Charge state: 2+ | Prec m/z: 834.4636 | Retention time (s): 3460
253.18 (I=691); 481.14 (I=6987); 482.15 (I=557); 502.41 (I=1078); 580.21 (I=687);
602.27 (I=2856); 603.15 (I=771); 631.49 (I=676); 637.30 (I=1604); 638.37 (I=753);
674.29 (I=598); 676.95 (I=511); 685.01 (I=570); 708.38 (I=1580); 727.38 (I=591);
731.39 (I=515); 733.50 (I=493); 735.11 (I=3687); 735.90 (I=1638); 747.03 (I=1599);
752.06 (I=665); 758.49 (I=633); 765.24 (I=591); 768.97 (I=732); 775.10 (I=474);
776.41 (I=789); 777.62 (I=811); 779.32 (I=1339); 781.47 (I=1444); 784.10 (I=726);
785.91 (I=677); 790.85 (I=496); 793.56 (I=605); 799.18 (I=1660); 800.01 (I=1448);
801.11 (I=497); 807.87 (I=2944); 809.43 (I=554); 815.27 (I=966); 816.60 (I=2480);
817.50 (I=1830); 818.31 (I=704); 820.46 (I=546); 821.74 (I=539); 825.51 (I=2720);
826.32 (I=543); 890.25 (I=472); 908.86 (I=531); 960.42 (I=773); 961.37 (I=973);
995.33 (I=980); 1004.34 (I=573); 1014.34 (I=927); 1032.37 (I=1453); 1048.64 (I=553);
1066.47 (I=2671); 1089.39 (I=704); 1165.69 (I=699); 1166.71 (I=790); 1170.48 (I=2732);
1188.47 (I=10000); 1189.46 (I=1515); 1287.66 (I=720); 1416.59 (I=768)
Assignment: APIVVDLQTEPGLSTK (confidence 0.90)
Elemental formula: C74H126N18O25
Bond coverage: 6 of 15
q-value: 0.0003
Matched peaks: 481.14 [y9²⁺], 602.27 [y6], 603.15 [y6 13C], 708.38 [b7], 731.39 [y7], 799.18 [y15²⁺], 815.27 [y8-NH3], 825.51 [prec-H2O²⁺], 960.42 [y9], 1048.64 [b10-H2O], 1066.47 [b10], 1170.48 [y11-H2O], 1188.47 [y11], 1189.46 [y11 13C], 1287.66 [y12]

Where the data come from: enzyme=trypsin. MS2 fragmentation method: CID. Low-resolution MS/MS; allow 0.5 m/z on fragment masses.